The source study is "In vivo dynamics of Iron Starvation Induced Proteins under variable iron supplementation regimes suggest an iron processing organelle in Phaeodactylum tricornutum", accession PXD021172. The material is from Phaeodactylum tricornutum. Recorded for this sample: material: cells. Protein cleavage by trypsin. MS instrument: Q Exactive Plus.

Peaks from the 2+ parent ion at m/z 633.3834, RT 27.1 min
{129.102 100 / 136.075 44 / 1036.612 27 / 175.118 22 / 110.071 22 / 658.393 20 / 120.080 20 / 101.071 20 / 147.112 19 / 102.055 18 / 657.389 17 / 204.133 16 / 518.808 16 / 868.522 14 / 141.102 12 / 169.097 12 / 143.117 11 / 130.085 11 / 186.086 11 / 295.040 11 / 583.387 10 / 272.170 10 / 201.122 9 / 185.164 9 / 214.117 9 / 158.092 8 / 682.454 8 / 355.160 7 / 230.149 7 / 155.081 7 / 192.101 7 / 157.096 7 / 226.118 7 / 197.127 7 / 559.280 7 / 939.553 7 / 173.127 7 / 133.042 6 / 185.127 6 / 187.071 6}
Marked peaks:
y1	175.118
y2	272.170
y5	583.387
y6	682.454
y8	868.522
y9	939.553
y10	1036.612
y10^2+	518.808
b2	230.149
y1-NH3	158.092
PAG internal	226.118
PAGE internal	355.160
imm E	102.055
Candidate: KTPAGEVVIVPR, 0.99
Error: +1.5 ppm
Share of listed intensity explained: 27%
Organism: Phaeodactylum tricornutum
Measured neutral mass: 1264.752 Da
Residues whose order the peaks leave open: K1-T2, G5-E6, V8-V10